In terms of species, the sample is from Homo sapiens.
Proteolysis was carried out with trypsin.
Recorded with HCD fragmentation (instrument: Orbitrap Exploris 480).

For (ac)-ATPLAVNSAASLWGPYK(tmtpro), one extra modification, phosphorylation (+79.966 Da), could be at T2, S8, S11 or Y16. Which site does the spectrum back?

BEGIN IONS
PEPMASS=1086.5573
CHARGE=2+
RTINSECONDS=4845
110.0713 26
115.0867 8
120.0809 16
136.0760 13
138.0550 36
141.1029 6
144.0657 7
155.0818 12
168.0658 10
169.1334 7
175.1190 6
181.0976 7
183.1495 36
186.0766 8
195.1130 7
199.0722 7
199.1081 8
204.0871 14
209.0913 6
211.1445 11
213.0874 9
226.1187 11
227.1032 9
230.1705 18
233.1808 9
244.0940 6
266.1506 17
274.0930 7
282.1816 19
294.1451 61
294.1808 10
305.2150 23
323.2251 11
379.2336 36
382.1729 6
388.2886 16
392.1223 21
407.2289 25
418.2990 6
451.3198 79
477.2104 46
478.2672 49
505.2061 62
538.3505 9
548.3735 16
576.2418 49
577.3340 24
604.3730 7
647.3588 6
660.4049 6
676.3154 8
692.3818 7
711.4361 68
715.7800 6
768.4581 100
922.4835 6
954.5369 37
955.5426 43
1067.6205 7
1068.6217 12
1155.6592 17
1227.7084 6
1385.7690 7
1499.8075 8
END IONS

T2 bears the modification, and the peptide is (ac)-AT(ph)PLAVNSAASLWGPYK(tmtpro). It is T2, and not S8, that fits b3 at 392.1223, b4 at 505.2061 and b5 at 576.2418. Agreement with b3 at 392.1223, b4 at 505.2061 and b5 at 576.2418 is found for T2 but not for S11. On the basis of b4 at 505.2061, y3 at 711.4361 and y4 at 768.4581, the site that fits is T2, not Y16.

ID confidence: confident
Annotated peaks: 768.46 (y4), 451.32 (y1), 711.44 (y3), 505.21 (b4), 294.15 (b3-H3PO4), 576.24 (b5), 478.27 (b5-H3PO4), 477.21 (a4), 955.54 (y5+i), 954.54 (y5), 183.15 (internal-PL-CO), 407.23 (b4-H3PO4), 577.33 (b6-H3PO4), 305.22 (whole tag), 392.12 (b3), 282.18 (internal-PLA), 136.08 (Y immonium), 155.08 (internal-GP), 211.14 (internal-PL), 1067.62 (y6), 692.38 (y10(2+))